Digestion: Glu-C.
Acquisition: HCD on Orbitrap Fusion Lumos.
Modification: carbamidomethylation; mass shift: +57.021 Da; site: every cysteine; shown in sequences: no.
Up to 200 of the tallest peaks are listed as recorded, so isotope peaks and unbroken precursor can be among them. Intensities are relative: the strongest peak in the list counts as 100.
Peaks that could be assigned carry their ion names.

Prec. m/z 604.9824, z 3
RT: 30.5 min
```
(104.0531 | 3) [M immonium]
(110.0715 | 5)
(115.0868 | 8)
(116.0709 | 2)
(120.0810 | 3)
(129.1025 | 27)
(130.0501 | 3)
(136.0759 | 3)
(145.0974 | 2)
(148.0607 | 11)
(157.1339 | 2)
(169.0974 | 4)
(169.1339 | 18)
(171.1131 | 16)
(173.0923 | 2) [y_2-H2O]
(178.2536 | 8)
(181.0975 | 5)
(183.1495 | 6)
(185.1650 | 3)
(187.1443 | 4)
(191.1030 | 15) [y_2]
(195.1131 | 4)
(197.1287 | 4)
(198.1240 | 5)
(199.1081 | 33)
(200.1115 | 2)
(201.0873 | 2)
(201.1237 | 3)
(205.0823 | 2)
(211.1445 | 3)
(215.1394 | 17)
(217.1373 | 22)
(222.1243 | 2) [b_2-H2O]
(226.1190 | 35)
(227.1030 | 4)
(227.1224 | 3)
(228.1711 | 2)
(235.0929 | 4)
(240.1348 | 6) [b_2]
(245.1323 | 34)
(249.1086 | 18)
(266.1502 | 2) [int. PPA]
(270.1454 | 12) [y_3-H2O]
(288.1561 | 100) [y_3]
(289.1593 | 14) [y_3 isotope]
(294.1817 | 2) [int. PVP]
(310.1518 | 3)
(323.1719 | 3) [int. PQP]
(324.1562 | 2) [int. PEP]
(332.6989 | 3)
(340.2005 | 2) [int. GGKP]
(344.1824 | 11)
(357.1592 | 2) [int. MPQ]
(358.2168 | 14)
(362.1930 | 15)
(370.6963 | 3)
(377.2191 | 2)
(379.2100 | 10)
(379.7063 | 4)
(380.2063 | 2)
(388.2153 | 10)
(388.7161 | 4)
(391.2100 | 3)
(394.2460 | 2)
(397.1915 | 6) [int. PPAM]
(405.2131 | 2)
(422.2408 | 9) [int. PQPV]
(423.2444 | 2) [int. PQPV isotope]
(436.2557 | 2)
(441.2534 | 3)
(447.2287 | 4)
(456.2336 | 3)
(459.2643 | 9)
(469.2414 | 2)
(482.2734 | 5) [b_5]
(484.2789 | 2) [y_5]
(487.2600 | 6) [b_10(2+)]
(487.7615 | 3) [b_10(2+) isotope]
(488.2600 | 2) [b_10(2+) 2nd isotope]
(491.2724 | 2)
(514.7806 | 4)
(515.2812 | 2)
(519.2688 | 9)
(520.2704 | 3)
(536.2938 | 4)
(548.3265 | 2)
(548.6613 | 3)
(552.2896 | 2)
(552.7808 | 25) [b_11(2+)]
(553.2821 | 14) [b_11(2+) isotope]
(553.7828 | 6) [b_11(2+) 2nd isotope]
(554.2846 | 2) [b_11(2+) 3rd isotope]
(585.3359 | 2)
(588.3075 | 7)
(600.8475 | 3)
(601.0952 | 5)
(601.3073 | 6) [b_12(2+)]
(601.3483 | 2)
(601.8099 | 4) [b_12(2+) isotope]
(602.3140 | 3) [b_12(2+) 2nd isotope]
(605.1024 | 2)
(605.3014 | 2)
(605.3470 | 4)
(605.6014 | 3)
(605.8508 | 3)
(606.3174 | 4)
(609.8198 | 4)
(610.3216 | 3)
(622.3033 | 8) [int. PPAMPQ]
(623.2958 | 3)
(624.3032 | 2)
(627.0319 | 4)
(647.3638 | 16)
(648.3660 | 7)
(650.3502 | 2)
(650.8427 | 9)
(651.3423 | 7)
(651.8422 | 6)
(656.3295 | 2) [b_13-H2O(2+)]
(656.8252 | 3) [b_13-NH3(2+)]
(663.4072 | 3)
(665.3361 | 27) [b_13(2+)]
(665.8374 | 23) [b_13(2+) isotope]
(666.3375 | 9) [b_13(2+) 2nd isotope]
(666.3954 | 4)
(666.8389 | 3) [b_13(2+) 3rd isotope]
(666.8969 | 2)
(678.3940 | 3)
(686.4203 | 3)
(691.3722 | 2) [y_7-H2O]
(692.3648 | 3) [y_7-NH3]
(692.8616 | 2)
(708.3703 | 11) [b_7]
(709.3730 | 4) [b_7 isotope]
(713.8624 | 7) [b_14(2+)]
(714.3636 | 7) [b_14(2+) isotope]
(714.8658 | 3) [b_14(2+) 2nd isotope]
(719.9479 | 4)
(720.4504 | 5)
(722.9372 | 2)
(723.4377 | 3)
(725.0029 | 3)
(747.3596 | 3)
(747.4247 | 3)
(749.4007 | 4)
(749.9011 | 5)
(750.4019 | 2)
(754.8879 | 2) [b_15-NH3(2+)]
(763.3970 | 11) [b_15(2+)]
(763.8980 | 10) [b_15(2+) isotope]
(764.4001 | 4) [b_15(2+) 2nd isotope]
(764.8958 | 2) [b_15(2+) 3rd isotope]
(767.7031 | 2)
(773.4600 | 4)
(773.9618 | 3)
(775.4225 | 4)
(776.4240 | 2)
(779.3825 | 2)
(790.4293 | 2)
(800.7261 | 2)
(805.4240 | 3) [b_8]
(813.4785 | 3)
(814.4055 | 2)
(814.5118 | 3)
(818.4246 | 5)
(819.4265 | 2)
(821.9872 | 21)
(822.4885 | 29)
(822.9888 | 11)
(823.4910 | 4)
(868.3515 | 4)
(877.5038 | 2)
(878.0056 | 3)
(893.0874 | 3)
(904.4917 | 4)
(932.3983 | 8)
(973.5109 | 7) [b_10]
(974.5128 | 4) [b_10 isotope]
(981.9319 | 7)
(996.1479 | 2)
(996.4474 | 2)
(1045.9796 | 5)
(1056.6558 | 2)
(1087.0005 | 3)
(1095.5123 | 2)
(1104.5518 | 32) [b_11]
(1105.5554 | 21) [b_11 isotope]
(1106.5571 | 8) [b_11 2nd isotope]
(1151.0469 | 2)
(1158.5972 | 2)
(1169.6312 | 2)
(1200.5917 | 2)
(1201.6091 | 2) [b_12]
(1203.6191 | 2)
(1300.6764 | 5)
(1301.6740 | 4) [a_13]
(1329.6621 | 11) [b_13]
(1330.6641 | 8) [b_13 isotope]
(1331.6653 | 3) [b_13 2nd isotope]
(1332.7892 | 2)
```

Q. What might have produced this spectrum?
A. (pyro)-QKGGKPEPPAMPQPVPTA, probability 99%

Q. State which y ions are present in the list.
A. y2, y3 and y5.

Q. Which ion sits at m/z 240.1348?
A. For m/z 240.1348, the assignment is b_2: the first 2 residues (QK), charge 1+.